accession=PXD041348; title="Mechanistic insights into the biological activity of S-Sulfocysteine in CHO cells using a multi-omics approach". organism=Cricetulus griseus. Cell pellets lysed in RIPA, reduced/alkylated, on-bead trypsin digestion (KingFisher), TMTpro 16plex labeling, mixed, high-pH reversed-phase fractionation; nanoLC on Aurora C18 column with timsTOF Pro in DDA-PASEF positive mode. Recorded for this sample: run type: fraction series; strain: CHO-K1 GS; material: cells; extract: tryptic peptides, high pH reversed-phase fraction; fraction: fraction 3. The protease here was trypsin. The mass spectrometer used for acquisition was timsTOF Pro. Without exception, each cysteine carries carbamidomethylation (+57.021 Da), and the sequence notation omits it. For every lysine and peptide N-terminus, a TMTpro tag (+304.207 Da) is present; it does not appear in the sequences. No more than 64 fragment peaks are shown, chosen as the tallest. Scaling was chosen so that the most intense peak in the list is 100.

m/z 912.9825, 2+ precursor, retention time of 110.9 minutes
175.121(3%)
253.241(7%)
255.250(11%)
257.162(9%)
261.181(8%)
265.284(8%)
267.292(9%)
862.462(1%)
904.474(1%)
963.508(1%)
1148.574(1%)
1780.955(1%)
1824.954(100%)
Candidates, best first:
#1 CVINATGPFTDAVR (0.90)
Modifications: only the fixed ones
Formula: C73[13C]7H130N20[15N]2O24S
Calculated mass: 1823.9525 Da
Precursor error: -1.1 ppm
Explained intensity: 72%
Protein: Glycerol-3-phosphate dehydrogenase (Gpd2, G3HT22)
Protein positions: 285-298
Organism: Cricetulus griseus
Residues the ladder does not order: C1-I3, N4-A5, G7-V13
Assigned peaks: 175.12 y1, 257.16 y2-NH3, 862.46 b5, 904.47 prec-NH3^2+, 963.51 b6, 1148.57 y11, 1824.95 prec